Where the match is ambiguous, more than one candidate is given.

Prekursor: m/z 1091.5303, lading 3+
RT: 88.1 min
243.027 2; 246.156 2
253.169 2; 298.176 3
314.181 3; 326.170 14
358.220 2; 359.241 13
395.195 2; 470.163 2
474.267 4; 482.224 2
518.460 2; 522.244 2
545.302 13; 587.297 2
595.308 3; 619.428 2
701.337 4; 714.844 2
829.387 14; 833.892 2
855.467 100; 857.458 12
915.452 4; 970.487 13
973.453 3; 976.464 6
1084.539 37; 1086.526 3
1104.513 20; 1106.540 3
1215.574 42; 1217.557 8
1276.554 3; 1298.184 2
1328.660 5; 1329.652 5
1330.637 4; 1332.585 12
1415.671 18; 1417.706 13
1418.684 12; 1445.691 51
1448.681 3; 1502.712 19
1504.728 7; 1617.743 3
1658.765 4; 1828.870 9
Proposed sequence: LRDMANQFQGGGGLPDISSLMNDPNVADLAR, probability 99%
Formula: C137H222N42O47S2
Calculated monoisotopic mass: 3271.5714 Da
Precursor mass error: -0.7 ppm
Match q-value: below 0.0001
Protein: SGTA homodimerisation domain-containing protein (SMACR_03770, A0A8S8ZHQ7)
Residues: 355-385
Taxon: Sordaria macrospora
Neutral mass: 3271.569 Da
Residues whose order the peaks leave open: L1-A5, P15-I17, P24-V26, A30-R31
Ion assignments:
y(2): 246.156
y(3): 359.241
y(4): 474.267
y(5): 545.302
y(8): 855.467
y(9): 970.487
y(10): 1084.539
y(11): 1215.574
y(12): 1328.660
y(13): 1415.671
y(14): 1502.712
b(5): 587.297
b(6): 701.337
b(7): 829.387
b(8): 976.464
b(9): 1104.513
b(13): 1332.585
b(14): 1445.691
y(6)-NH3++: 314.181
b(2)-NH3: 253.169
b(9)-H2O: 1086.526
b(14)-NH3++: 714.844
b(28)-H2O++: 1448.681
internal-LPD: 326.170
y(12) M+1: 1329.652

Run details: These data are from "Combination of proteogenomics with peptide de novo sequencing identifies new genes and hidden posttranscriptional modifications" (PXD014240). The biological source of the sample is Sordaria macrospora. Sample conditions: strain: R19027 (wild type); genotype: wild type; genome: PRJNA391581; material: mycelium; time: 7 days; medium: BMM liquid medium; method: trypsin digestion, pH 8. The sample was digested using trypsin.